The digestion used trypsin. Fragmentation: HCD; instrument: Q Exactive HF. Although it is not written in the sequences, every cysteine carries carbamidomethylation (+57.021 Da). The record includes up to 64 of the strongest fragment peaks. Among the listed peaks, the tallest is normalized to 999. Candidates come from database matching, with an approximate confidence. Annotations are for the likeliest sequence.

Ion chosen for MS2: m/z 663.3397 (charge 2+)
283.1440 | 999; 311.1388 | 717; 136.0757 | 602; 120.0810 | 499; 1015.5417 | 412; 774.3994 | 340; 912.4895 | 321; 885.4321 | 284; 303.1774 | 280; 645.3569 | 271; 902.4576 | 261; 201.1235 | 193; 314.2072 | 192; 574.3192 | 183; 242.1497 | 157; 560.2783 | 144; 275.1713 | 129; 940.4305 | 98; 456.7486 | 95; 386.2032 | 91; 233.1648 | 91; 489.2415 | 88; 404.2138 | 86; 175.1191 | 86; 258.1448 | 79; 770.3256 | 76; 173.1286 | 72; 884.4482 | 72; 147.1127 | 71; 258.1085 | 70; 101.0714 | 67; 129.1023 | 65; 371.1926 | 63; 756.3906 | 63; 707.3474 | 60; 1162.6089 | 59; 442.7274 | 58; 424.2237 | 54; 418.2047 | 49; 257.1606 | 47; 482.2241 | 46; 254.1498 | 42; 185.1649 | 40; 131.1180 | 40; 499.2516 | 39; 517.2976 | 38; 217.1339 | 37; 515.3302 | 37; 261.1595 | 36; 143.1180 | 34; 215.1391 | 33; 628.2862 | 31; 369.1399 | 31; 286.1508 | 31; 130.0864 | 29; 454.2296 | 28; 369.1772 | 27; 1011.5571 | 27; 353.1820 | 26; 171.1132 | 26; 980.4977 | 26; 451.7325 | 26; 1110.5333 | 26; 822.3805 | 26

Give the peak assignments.
y1 +K = 147.1127, y2 +Q = 275.1713, y3 +E = 404.2138, y4 +L = 517.2976, y5 +G = 574.3192, y6 +A = 645.3569, y7 +E = 774.3994, y8 +Q = 902.4576, y8++ = 451.7325, y9 +I = 1015.5417, y10 +F = 1162.6089, b2 +YF = 311.1388, b3 +I = 424.2237, y1-H2O = 129.1023, y1-NH3 = 130.0864, y2-H2O = 257.1606, y2-NH3 = 258.1448, y3-H2O = 386.2032, y7-H2O = 756.3906, y8-H2O = 884.4482, y8-NH3 = 885.4321, y8-H2O++ = 442.7274, a2 = 283.1440, GL-CO internal = 143.1180, GL internal = 171.1132, FI-CO internal = 233.1648, IQ internal = 242.1497, QE internal = 258.1085, FI internal = 261.1595, IQE-H2O internal = 353.1820, IQE internal = 371.1926, immonium Q = 101.0714, immonium F = 120.0810, immonium Y = 136.0757

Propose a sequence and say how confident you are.
YFIQEAGLEQK
Probability correct: 99%
Other possibilities: none

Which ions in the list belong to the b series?
b2 and b3.

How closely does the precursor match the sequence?
The deviation from the calculated m/z of 663.3404 is -1.1 ppm.

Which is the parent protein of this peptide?
Phosphoenolpyruvate synthase (ppsA, Q55905), residues 67 to 77.